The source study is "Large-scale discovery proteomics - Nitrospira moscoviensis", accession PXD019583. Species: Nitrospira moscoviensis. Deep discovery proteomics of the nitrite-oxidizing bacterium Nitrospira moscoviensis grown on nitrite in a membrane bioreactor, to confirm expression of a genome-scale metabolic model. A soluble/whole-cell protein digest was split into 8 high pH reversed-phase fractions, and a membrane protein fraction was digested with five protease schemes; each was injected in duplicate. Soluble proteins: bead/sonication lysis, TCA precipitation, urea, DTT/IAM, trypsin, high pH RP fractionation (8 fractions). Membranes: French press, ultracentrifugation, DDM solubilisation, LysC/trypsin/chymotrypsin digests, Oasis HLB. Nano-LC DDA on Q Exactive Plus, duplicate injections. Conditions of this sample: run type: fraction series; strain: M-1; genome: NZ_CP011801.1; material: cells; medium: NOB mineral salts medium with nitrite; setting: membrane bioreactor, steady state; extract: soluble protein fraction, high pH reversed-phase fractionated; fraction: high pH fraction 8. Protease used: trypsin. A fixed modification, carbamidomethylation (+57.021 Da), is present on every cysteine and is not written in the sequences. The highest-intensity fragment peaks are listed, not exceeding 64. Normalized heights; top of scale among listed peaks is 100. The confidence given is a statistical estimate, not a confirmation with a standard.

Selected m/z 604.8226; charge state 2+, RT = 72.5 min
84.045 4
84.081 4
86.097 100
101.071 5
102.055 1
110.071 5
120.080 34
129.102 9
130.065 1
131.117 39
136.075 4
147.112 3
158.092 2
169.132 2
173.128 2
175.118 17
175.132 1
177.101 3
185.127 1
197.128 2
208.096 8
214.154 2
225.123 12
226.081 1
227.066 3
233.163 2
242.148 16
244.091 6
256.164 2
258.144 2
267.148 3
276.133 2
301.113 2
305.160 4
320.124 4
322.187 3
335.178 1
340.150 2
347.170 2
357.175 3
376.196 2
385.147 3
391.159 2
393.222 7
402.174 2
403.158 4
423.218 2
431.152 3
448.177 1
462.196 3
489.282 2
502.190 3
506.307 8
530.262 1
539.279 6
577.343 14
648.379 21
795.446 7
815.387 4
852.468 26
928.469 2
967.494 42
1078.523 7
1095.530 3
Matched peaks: y1 at 175.12, y2 at 322.19, y3 at 393.22, y4 at 506.31, y5 at 577.34, y6 at 648.38, y7 at 795.45, y8 at 852.47, y9 at 967.49, b2 at 242.15, b3 at 357.18, y1-NH3 at 158.09, y2-NH3 at 305.16, y3-NH3 at 376.20, y4-NH3 at 489.28, y10-NH3 at 1078.52, y10-H2O 2+ at 539.28, b2-NH3 at 225.12, b3-NH3 at 340.15, a2 at 214.15, internal AL at 185.13, internal QD at 244.09, internal AAL at 256.16, internal GFA at 276.13, internal QDG at 301.11, internal DGF at 320.12, internal GFAA at 347.17, internal DGFA at 391.16, internal QDGF at 448.18, Q-NH3 immonium at 84.05, L/I immonium at 86.10, Q immonium at 101.07, F immonium at 120.08
Candidate: LQDGFAALAFR, probability 99%
Mods: none | Calculated mass: 1207.6350 Da | Intensity explained: 74% | Bonds covered: 9 of 10 | Source protein: Methionine--tRNA ligase (metG, A0A0K2GGT8) | Precursor neutral mass: 1207.631 Da | Stretches of unproven order: L1-Q2